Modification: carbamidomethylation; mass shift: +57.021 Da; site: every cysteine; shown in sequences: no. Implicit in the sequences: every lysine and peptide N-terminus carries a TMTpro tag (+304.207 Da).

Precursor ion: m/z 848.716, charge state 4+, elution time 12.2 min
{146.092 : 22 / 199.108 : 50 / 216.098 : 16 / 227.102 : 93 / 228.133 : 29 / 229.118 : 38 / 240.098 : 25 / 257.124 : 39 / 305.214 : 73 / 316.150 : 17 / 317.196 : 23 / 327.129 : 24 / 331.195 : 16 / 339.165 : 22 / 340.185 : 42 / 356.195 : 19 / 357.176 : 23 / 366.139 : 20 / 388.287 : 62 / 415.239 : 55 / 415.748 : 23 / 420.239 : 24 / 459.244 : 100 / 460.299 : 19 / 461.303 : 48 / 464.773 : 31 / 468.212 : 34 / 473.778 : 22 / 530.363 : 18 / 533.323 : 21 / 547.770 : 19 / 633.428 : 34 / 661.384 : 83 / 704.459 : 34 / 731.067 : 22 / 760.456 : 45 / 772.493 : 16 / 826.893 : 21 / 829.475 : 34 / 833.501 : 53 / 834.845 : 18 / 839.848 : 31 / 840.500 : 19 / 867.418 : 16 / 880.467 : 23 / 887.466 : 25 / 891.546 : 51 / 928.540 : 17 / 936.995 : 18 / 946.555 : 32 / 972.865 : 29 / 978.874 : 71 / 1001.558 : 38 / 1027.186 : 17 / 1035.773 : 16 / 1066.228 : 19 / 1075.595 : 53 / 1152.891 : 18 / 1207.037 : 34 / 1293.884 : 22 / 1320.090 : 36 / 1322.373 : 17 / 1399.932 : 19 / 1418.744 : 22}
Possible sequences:
1. DLQVSVESQQVQQVEVEATVKPELT - probable, 90%
Mods: only the fixed ones; Matched intensity: 37%; Bond coverage: 9 of 24; Source protein: Peripherin (PRPH, P41219); Residues: 238-262; Observed mass: 3390.835 Da; Residues whose order the peaks leave open: S5-V6, S8-Q10, V11-V20, P22-T25
Assigned peaks:
{146.092 : 22 [unassigned] / 199.108 : 50 [unassigned] / 216.098 : 16 [unassigned] / 227.102 : 93 [unassigned] / 228.133 : 29 [unassigned] / 229.118 : 38 [unassigned] / 240.098 : 25 [unassigned] / 257.124 : 39 [unassigned] / 305.214 : 73 [intact tag] / 316.150 : 17 [int(SVE)] / 317.196 : 23 [unassigned] / 327.129 : 24 [unassigned] / 331.195 : 16 [unassigned] / 339.165 : 22 [int(QVE-H2O)] / 340.185 : 42 [int(PEL)] / 356.195 : 19 [int(QQV)] / 357.176 : 23 [int(QVE)] / 366.139 : 20 [unassigned] / 388.287 : 62 [unassigned] / 415.239 : 55 [unassigned] / 415.748 : 23 [unassigned] / 420.239 : 24 [b1] / 459.244 : 100 [y4] / 460.299 : 19 [unassigned] / 461.303 : 48 [unassigned] / 464.773 : 31 [unassigned] / 468.212 : 34 [unassigned] / 473.778 : 22 [unassigned] / 530.363 : 18 [unassigned] / 533.323 : 21 [b2] / 547.770 : 19 [unassigned] / 633.428 : 34 [int(TVK)] / 661.384 : 83 [b3] / 704.459 : 34 [int(ATVK)] / 731.067 : 22 [unassigned] / 760.456 : 45 [b4] / 772.493 : 16 [int(KPEL)] / 826.893 : 21 [unassigned] / 829.475 : 34 [b5-H2O] / 833.501 : 53 [unassigned] / 834.845 : 18 [unassigned] / 839.848 : 31 [unassigned] / 840.500 : 19 [unassigned] / 867.418 : 16 [unassigned] / 880.467 : 23 [unassigned] / 887.466 : 25 [unassigned] / 891.546 : 51 [y5] / 928.540 : 17 [b6-H2O] / 936.995 : 18 [unassigned] / 946.555 : 32 [b6] / 972.865 : 29 [unassigned] / 978.874 : 71 [unassigned] / 1001.558 : 38 [unassigned] / 1027.186 : 17 [unassigned] / 1035.773 : 16 [unassigned] / 1066.228 : 19 [unassigned] / 1075.595 : 53 [b7] / 1152.891 : 18 [unassigned] / 1207.037 : 34 [unassigned] / 1293.884 : 22 [unassigned] / 1320.090 : 36 [unassigned] / 1322.373 : 17 [unassigned] / 1399.932 : 19 [unassigned] / 1418.744 : 22 [b10]}

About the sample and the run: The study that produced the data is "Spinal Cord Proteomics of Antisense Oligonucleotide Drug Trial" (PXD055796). Sample source (organism): Homo sapiens. The sample: run type: fraction series; material: spinal cord tissue; extract: high-pH reversed-phase peptide fraction; fraction: 60. Cleaved with trypsin. Recorded with HCD fragmentation (instrument: Orbitrap Astral).